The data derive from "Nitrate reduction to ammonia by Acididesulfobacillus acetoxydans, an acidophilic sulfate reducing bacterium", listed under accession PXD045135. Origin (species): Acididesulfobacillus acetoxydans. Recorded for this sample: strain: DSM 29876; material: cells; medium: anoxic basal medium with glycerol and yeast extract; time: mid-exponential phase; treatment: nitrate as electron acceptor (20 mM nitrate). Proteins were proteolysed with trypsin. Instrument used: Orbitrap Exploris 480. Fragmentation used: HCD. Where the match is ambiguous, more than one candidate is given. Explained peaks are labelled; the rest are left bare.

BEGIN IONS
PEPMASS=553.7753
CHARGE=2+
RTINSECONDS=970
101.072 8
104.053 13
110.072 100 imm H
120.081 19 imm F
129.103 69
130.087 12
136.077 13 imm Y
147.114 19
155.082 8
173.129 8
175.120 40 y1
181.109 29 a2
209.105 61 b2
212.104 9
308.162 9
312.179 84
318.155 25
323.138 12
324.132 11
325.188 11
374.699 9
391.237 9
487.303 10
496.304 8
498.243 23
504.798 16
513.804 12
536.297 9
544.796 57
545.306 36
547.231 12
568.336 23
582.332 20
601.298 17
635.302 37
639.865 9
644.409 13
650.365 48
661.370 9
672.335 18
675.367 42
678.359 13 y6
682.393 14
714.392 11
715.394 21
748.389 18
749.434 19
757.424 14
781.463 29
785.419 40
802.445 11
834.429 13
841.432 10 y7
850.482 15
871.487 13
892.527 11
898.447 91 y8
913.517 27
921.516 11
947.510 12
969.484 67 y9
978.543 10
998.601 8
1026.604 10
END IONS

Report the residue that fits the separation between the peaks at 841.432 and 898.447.
With a residue mass of 57.021, glycine (G) matches the gap of 57.015.

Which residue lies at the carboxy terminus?
Arginine, symbol R.

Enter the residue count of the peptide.
Peptide length = 10 residues.

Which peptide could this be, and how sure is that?
HAGYGLGFER [confident, 99%]
Likely also present: SLREDALKLHADHR/3 at m/z 554.30, with y2 312.179, y4 498.243, b5 601.298, y5 635.302, b6 672.335, y6 748.389, b7 785.419, b8 913.517, b9 1026.604